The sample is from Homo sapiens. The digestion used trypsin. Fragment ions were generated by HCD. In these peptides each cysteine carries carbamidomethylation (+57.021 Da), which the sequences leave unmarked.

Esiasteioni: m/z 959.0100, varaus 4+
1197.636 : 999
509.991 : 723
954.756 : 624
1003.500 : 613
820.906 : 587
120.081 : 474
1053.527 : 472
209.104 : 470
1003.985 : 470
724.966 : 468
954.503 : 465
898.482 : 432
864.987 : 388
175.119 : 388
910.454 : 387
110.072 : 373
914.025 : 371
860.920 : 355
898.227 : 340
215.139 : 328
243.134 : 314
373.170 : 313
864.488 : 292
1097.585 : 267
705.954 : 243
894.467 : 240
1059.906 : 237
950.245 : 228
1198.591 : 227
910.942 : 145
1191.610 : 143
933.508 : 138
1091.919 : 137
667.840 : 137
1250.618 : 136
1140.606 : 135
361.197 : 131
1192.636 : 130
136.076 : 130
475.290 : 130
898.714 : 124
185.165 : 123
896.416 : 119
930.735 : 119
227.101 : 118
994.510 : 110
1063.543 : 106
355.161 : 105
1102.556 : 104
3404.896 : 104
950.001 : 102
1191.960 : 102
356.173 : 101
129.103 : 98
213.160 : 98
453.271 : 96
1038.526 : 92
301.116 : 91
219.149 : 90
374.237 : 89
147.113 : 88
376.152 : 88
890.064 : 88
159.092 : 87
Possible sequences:
1) LENGELEHIRPKIVVVWVGTNNHGHTAEQVTGGIK via the M+1 peak: good, 90%
Chemical formula: C169H271N51O51
Calculated mass: 3831.0180 Da
Backbone bonds with an ion: 14 of 34
Protein's organism: Homo sapiens
Fragment ions:
147.113 y1
374.237 y4
475.290 y5
1140.606 y11
1197.636 y12
667.840 y13^2
860.920 y17^2
910.454 y18^2
1003.500 y19^2
1102.556 y21^2
898.227 y33^4
243.134 b2
1191.610 b10
864.488 b15^2
914.025 b16^2
1192.636 b21^2
129.103 y1-18
994.510 y19-18^2
215.139 a2
954.503 precursor-17^4
301.116 int. ENG
110.072 Imm-H
159.092 Imm-W
864.987 b15^2+i
898.482 y33^4+i
954.756 precursor-17^4+i